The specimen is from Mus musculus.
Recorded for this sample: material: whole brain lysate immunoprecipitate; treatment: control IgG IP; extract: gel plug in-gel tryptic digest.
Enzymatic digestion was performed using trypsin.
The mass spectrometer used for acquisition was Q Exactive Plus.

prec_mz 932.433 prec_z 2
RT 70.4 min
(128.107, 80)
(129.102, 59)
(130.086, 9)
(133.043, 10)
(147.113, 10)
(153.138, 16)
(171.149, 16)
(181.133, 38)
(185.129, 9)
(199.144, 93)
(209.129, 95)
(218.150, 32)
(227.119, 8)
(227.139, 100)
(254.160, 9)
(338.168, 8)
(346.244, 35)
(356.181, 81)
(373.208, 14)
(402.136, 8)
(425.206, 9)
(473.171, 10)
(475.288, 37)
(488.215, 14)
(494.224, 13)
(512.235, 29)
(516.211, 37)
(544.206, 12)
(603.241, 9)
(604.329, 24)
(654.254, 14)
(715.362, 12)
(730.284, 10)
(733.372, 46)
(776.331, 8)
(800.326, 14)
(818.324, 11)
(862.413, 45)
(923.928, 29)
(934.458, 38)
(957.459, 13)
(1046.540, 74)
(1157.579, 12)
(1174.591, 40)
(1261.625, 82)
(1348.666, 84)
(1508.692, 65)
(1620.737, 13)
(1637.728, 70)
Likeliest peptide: [Acetyl]-IAEC[Carbamidomethyl]SSQLAEEEEKAK
Est. probability: 90%
Close rivals: none close
Theoretical neutral mass: 1862.8568 Da; Bonds covered: 13 of 15; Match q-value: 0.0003; Protein match: Myosin-10 (Myh10, Q61879); Residues whose order the peaks leave open: I1-A2, L8-A9
Peak identities:
| m/z | ion |
|---|---|
| 128.11 | a1 |
| 129.10 | y1-18 |
| 130.09 | y1-17 |
| 133.04 | imm. C(cam) |
| 147.11 | y1 |
| 185.13 | internal LA |
| 199.14 | a2 |
| 209.13 | b2-18 |
| 218.15 | y2 |
| 227.14 | b2 |
| 338.17 | b3-18 |
| 346.24 | y3 |
| 356.18 | b3 |
| 475.29 | y4 |
| 488.22 | a4 |
| 516.21 | b4 |
| 603.24 | b5 |
| 604.33 | y5 |
| 715.36 | y6-18 |
| 733.37 | y6 |
| 800.33 | b7-18 |
| 862.41 | y7 |
| 923.93 | precursor-17^2 |
| 1046.54 | y9 |
| 1174.59 | y10 |
| 1261.63 | y11 |
| 1348.67 | y12 |
| 1508.69 | y13 |
| 1637.73 | y14 |